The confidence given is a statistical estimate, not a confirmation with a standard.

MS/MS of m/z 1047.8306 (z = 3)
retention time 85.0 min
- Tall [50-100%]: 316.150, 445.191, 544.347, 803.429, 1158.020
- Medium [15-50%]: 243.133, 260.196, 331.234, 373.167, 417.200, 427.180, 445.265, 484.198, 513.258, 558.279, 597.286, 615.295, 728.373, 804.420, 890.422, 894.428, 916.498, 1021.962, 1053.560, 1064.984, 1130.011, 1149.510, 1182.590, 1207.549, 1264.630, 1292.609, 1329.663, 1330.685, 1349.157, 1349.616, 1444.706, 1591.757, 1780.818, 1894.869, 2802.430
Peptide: SDLEIGLVGESFDSTFDFEHLGSDVNALK (almost certain)
Modified residues: none; Elemental formula: C139H209N33O50; Monoisotopic mass: 3140.4826 Da; Protein: NADH-ubiquinone oxidoreductase 78 kDa subunit, mitochondrial (ASPBRDRAFT_131030, A0A1L9UC52); Location: 432-460; Stretches of unproven order: S1-L3, G9-E10, S11-F12, S14-T15, G22-D24, V25-N26, L28-K29
Fragment matches:
243.133,int(LE)
260.196,y2
316.150,b3
331.234,y3
373.167,int(VGES)
427.180,b4-H2O
445.191,b4
544.347,y5
558.279,b5
597.286,b6-H2O
615.295,b6
728.373,b7
803.429,y8
890.422,y16^2
916.498,y9
1053.560,y10
1064.984,y19^2
1149.510,y21-NH3^2
1158.020,y21^2
1182.590,y11
1207.549,y22^2
1292.609,y24^2
1329.663,y12
1349.157,y25^2
1444.706,y13
1591.757,y14
1894.869,y17

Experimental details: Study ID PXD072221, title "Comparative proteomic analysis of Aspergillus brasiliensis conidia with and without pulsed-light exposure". Source organism: Aspergillus brasiliensis CBS 101740. Sample conditions: strain: CBS 101740; material: conidia; treatment: pulsed light; dose: 1.24 J/cm2. Enzymatic digestion was performed using trypsin. The instrument in this experiment was Q Exactive HF.